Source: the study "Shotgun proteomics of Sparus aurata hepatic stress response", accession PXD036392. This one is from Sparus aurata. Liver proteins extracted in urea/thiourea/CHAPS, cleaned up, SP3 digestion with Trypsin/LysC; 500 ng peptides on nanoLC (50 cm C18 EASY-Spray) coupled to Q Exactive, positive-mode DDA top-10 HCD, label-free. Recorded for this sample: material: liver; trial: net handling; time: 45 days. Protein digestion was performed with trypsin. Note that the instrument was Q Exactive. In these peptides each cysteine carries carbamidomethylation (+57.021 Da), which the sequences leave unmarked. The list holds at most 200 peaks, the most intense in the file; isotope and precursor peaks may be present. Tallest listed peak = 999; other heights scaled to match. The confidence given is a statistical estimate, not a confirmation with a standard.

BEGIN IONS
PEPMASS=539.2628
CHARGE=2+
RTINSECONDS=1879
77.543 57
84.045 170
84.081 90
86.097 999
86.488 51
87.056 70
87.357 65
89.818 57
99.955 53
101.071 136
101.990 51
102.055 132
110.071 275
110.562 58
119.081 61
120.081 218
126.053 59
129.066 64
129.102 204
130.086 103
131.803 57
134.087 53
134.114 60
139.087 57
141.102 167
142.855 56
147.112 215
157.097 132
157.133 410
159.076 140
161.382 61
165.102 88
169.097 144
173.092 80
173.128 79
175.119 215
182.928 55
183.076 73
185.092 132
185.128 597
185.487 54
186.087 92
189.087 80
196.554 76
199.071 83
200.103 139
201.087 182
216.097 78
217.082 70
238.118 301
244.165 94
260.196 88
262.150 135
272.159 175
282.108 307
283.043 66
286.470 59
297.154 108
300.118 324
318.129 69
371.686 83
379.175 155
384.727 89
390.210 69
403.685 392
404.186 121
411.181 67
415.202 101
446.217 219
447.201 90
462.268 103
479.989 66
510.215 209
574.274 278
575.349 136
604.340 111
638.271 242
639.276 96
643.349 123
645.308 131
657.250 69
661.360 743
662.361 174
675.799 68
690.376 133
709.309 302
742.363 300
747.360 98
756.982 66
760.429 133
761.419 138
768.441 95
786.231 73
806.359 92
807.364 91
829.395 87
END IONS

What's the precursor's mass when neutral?
1076.511 Da, i.e. (m/z − 1.00728) × 2.

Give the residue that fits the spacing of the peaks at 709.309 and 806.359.
The distance between the peaks is 97.050, which fits the residue mass of proline (P), 97.053.

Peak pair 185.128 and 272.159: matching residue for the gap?
The gap equals 87.031 and corresponds to serine (S), which has a residue mass of 87.032.

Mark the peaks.
175.12 -> y_1 | 379.18 -> y_3 | 510.22 -> y_4 | 638.27 -> y_5 | 709.31 -> y_6 | 806.36 -> y_7 | 403.69 -> y_7++ | 447.20 -> y_8++ | 185.13 -> b_2 | 272.16 -> b_3 | 446.22 -> y_4-CH4SO | 574.27 -> y_5-CH4SO | 645.31 -> y_6-CH4SO | 742.36 -> y_7-CH4SO | 371.69 -> y_7-CH4SO++ | 829.40 -> y_8-CH4SO | 415.20 -> y_8-CH4SO++ | 157.13 -> a_2 | 244.17 -> a_3 | 297.15 -> int(PAQ) | 84.05 -> imm Q-NH3 | 86.10 -> imm L/I | 101.07 -> imm Q | 404.19 -> y_7++ isotope | 639.28 -> y_5 isotope | 807.36 -> y_7 isotope

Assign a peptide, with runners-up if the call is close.
LASPAQMGM(+15.99)R
Probability correct: 0.95

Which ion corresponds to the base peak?
Peak at m/z 86.097, assigned imm L/I: the immonium ion of leucine or isoleucine.